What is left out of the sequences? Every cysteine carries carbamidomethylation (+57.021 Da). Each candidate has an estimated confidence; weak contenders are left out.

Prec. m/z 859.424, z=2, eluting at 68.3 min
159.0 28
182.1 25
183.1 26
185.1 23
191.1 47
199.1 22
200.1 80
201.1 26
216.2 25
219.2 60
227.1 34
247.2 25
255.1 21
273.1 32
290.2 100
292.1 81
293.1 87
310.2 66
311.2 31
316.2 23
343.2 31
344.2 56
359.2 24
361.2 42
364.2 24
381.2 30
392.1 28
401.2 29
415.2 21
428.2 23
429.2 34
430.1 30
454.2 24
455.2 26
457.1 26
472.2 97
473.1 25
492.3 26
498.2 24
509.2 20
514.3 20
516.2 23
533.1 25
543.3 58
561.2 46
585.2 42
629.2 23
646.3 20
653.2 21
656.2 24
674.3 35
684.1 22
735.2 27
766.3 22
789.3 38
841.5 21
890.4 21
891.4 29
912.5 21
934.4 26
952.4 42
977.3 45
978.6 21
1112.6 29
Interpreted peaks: 182.1 -> y1 +Y, 310.2 -> y2 +Q, 381.2 -> y3 +A, 509.2 -> y4 +Q, 653.2 -> y6 +GS, 766.3 -> y7 +I, 219.2 -> b2 +AF, 290.2 -> b3 +A, 361.2 -> b4 +A, 561.2 -> b6 +SL, 674.3 -> b7 +L, 789.3 -> b8 +D, 952.4 -> b9 +Y, 292.1 -> y2-H2O, 364.2 -> y3-NH3, 492.3 -> y4-NH3, 912.5 -> y8-NH3, 343.2 -> b4-H2O, 543.3 -> b6-H2O, 934.4 -> b9-H2O, 191.1 -> a2, 646.3 -> a7
Best candidate: AFAASLLDYIGSQAQY
Chance of being right: 0.99
Monoisotopic mass: 1716.8359 Da | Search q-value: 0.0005 | Species: Homo sapiens | Precursor neutral mass: 1716.833 Da | Specificity: one end was not made by the enzyme

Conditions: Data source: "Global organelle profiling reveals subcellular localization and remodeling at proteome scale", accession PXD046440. The study's record names Homo sapiens and Human coronavirus OC43. The sample: strain: HEK293; material: cells. The proteins were cleaved with trypsin. Spectra were acquired by HCD fragmentation; the instrument was Orbitrap Fusion Lumos. MS2 resolution: low (0.5 m/z tolerance).